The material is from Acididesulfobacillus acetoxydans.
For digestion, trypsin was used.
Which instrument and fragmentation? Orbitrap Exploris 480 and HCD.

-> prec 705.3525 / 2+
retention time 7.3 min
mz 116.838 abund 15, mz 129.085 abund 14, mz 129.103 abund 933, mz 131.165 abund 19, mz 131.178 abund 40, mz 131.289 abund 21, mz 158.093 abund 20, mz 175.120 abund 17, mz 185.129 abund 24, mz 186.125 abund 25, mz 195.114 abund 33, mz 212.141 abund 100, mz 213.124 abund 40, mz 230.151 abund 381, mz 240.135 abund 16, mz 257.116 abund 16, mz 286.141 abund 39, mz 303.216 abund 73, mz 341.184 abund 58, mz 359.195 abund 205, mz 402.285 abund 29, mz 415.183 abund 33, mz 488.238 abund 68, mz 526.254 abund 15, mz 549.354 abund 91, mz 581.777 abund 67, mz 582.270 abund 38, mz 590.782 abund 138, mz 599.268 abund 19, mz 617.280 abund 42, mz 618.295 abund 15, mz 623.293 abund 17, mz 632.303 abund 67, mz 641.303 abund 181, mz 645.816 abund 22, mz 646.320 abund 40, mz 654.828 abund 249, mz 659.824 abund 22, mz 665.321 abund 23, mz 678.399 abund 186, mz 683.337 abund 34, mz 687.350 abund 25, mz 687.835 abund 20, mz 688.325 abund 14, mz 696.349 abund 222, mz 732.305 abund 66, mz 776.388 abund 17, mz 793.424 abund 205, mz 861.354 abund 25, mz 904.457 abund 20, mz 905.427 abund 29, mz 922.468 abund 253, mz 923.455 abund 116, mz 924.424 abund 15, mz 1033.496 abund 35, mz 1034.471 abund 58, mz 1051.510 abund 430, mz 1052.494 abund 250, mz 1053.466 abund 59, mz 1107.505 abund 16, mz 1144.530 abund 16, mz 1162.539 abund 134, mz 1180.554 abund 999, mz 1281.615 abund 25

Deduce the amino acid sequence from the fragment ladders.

Precursor: m/z 705.3525; charge: 2+; neutral mass: 1408.690 Da.

Take water plus a proton (19.018) as the start and read the y series from the C-terminus:
y2 303.216: +284.198 = a gap, perhaps K + R
y3 402.285: +99.069 = V
y4 549.354: +147.069 = F
y5 678.399: +129.045 = E
y6 793.424: +115.025 = D
y7 922.468: +129.044 = E
y8 1051.510: +129.042 = E
y9 1180.554: +129.044 = E
Delta (MH+ - last y): 229.14 = a gap, perhaps K + T

b series (read from the N-terminus; start 1.007, a proton):
b2 230.151: +229.144 = a gap, perhaps K + T
b3 359.195: +129.044 = E
b4 488.238: +129.043 = E
b5 617.280: +129.042 = E
b6 732.305: +115.025 = D
b7 861.354: +129.049 = E

Result: [gap 229.144]EEEDEFV[gap 284.198], incomplete where a mass is shown.

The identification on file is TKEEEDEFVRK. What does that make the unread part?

TK accounts for the 229.144 gap (calc. 229.143).
RK accounts for the 284.198 gap (calc. 284.196).
Total: 1408.683 Da calculated, 1408.690 Da from the precursor.

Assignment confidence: 99%
Annotated peaks: 303.216 is y2; 402.285 is y3; 549.354 is y4; 678.399 is y5; 793.424 is y6; 922.468 is y7; 1051.510 is y8; 526.254 is y8²⁺; 1180.554 is y9; 590.782 is y9²⁺; 654.828 is y10²⁺; 230.151 is b2; 359.195 is b3; 488.238 is b4; 617.280 is b5; 732.305 is b6; 861.354 is b7; 632.303 is b10²⁺; 129.103 is y1-H2O; 904.457 is y7-H2O; 1033.496 is y8-H2O; 1162.539 is y9-H2O; 581.777 is y9-H2O²⁺; 582.270 is y9-NH3²⁺; 646.320 is y10-NH3²⁺; 212.141 is b2-H2O; 213.124 is b2-NH3; 341.184 is b3-H2O; 599.268 is b5-H2O; 623.293 is b10-H2O²⁺; 696.349 is prec-H2O²⁺